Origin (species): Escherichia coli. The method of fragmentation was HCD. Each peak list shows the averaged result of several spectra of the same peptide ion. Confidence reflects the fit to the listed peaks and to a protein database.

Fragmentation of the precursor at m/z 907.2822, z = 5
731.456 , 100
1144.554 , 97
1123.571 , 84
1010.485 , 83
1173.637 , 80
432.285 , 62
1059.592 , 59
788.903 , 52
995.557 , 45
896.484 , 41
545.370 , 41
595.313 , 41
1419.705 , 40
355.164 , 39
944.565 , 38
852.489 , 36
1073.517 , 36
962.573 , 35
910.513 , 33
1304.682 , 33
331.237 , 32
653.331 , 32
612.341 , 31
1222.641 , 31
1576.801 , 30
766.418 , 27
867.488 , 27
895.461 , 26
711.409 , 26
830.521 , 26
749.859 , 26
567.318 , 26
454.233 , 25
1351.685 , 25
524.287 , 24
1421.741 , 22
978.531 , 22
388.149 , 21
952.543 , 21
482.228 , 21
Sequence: VGVENLVNAVPQLKDIANVKGEQVVNIGSQDMNDNVWLTLAK
Confidence: very likely, 90%
Other possibilities: none found
Chemical formula: C198H327N55O64S
Share of listed intensity explained: 48%
Bond coverage: 14 of 41
Organism: Escherichia coli
Fragment annotation: 331.237: y3, 388.149: int GSQD, 432.285: y4, 482.228: b5-NH3, 545.370: y5, 595.313: b6-NH3, 612.341: b6, 711.409: b7, 731.456: y6, 830.521: y7, 896.484: b9, 944.565: y8, 978.531: b10-NH3, 995.557: b10, 1059.592: y9, 1173.637: y10, 1304.682: y11, 1419.705: y12